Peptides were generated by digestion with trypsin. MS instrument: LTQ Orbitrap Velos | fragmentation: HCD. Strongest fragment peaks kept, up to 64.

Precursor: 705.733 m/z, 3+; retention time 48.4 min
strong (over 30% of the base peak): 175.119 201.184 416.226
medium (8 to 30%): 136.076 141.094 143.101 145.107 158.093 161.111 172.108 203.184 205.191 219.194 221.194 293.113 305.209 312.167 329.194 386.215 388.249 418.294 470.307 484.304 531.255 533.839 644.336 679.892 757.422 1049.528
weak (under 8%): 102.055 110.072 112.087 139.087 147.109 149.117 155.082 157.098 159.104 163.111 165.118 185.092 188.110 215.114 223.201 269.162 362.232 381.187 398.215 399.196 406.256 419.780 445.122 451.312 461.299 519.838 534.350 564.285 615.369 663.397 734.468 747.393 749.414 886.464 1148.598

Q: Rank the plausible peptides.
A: [+304.2054]-TK[+304.2054]EVYELLDSPGR
Confidence: 0.99
Next best: none

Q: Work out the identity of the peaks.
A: 416.226 is y4; 175.119 is y1; 484.304 is b3²⁺; 312.167 is y3-NH3; 136.076 is immonium Y; 329.194 is y3; 679.892 is b6²⁺; 305.209 is whole tag; 757.422 is y7; 158.093 is y1-NH3; 533.839 is b4²⁺; 531.255 is y5; 1049.528 is y9; 644.336 is y6; 293.113 is int. YE; 157.098 is int. SP-CO; 886.464 is y8; 419.780 is b2²⁺; 399.196 is y4-NH3; 615.369 is b5²⁺; 398.215 is y4-H2O; 155.082 is int. PG; 406.256 is b1; 112.087 is immonium R-NH3; 1148.598 is y10; 215.114 is y2-NH3; 102.055 is immonium E; 185.092 is int. SP

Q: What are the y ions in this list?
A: y1, y3, y4, y5, y6, y7, y8, y9 and y10.

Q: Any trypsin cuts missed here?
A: 1: after K2.